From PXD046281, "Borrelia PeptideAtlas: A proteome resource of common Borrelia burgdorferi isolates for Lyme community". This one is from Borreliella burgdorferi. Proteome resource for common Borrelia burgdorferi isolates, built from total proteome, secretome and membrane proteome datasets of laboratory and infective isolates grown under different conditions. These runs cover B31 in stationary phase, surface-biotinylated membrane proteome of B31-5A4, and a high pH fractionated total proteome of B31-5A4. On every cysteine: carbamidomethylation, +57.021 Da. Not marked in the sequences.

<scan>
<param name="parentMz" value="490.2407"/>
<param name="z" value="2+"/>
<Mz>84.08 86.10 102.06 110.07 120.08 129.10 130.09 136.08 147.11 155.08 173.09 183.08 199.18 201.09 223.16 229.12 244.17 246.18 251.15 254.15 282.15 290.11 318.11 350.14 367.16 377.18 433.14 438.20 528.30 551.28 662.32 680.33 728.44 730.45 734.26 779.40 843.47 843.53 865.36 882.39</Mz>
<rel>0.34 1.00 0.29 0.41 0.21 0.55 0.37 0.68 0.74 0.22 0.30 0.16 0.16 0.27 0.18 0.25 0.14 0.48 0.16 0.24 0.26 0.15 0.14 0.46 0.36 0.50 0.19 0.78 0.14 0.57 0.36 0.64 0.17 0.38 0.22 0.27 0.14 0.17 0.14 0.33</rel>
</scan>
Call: no peptide assigned